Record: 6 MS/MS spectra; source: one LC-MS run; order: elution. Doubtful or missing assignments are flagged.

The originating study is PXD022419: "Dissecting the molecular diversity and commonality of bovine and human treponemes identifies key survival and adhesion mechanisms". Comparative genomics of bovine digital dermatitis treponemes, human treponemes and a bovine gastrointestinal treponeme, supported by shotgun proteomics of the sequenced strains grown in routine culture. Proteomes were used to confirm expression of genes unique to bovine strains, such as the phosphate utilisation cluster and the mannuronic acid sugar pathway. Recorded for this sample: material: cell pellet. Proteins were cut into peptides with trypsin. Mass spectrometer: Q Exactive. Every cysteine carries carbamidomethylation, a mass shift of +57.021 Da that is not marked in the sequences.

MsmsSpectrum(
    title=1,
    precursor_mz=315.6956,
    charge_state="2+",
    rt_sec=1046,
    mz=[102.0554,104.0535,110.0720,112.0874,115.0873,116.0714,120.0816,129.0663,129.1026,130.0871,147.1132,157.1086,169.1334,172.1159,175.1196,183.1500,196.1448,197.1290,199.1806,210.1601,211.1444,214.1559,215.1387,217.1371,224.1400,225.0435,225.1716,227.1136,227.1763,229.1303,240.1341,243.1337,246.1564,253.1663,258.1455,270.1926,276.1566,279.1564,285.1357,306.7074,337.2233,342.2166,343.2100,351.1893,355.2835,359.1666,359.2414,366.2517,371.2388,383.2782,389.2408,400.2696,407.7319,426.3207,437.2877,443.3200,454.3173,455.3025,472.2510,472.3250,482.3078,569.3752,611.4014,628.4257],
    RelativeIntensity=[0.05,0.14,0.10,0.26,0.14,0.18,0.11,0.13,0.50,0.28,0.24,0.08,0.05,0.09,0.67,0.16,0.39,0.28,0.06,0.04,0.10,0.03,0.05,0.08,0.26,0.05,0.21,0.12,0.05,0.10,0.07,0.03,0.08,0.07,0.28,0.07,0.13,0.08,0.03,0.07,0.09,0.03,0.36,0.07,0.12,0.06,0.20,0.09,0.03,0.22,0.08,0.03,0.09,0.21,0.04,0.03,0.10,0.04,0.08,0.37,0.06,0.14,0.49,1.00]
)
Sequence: unassigned

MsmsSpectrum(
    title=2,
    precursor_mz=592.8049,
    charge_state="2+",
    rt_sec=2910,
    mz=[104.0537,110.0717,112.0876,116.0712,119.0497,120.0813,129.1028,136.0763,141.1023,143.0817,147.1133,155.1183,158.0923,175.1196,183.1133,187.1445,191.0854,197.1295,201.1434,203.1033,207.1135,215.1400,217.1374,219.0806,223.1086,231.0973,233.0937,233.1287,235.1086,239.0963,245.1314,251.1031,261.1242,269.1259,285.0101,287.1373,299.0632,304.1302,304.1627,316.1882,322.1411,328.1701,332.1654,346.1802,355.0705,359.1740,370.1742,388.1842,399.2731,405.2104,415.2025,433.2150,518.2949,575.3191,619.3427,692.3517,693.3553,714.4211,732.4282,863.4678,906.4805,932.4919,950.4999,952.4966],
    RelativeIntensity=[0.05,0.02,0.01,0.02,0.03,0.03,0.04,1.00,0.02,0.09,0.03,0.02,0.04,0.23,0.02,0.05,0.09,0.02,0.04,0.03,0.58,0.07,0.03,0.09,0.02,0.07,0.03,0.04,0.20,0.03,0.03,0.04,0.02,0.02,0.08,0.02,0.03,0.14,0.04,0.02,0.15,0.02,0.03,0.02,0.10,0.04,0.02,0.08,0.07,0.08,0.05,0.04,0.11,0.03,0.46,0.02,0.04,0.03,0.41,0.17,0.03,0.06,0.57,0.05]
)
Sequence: unassigned

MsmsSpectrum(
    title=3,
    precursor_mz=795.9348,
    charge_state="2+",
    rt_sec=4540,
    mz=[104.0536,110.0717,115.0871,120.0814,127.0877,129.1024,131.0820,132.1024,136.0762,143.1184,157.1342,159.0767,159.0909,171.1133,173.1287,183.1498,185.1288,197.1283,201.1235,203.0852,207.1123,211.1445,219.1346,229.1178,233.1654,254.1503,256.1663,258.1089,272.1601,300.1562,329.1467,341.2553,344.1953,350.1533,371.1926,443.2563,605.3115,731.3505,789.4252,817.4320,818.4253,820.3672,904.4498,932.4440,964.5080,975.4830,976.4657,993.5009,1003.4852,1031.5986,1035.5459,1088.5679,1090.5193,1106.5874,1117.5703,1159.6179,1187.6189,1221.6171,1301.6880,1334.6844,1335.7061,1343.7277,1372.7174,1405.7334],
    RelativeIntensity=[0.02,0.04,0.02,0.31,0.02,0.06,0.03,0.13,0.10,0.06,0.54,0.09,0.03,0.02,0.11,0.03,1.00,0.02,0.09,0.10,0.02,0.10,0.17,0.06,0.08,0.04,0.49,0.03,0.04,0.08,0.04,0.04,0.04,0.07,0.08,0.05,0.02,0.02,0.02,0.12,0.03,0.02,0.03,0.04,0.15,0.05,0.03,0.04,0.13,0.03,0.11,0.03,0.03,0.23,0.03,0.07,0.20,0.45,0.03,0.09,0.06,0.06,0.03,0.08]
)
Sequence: unidentified
A peptide near this m/z would explain some peaks: IAAIDAAFREELASL (2+, m/z 795.43): y1 132.1024, b2 185.1288, y2 219.1346, b3 256.1663, y8 964.5080, y9 1035.5459, y10 1106.5874, y11 1221.6171, y13 1405.7334

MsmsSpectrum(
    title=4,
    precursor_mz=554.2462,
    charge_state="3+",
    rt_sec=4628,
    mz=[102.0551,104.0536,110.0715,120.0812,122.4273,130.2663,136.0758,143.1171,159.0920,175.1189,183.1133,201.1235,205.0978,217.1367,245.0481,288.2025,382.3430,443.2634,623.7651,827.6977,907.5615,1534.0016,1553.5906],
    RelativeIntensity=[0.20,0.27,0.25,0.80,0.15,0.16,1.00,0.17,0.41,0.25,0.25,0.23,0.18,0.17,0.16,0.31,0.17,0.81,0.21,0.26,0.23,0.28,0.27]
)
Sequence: unidentified

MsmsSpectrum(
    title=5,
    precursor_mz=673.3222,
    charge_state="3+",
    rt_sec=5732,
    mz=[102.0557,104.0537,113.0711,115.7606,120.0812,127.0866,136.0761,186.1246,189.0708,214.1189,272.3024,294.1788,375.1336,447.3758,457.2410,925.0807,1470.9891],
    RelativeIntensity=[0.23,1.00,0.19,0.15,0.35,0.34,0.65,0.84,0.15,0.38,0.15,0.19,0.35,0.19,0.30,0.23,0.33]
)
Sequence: NVMENLEAMGMLLDYFK
Confidence: about even, 60%
Labelled peaks:
- 104.0537: M immonium
- 186.1246: a2
- 136.0761: Y immonium
- 214.1189: b2
- 120.0812: F immonium
- 375.1336: MEN internal
- 457.2410: y3
- 102.0557: E immonium
- 294.1788: y2
- 189.0708: MG internal

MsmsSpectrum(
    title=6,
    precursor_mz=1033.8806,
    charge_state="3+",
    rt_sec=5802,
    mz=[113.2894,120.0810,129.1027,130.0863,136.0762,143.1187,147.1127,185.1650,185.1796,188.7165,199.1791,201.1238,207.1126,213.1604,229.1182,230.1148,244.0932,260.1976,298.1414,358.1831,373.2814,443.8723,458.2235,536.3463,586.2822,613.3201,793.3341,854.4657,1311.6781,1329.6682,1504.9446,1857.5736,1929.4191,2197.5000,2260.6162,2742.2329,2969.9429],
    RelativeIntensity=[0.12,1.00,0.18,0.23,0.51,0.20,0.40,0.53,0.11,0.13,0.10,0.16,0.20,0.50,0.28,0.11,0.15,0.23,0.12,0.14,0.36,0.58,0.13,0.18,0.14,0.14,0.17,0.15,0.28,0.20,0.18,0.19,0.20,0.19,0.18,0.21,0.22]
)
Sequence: VLGLDDLQTQLDLLSFGTYDDQLYLLK
Confidence: highly likely, 90%
Modifications: none; Theoretical neutral mass: 3098.6063 Da
Labelled peaks:
- 120.0810: F immonium
- 185.1650: a2
- 136.0762: Y immonium
- 213.1604: b2
- 147.1127: y1
- 373.2814: y3
- 229.1182: LD internal
- 1311.6781: b12
- 260.1976: y2
- 130.0863: y1-NH3
- 536.3463: y4
- 129.1027: y1-H2O
- 201.1238: LS internal
- 854.4657: b8
- 244.0932: DQ internal
- 613.3201: b6
- 458.2235: DLQT internal
- 230.1148: QT internal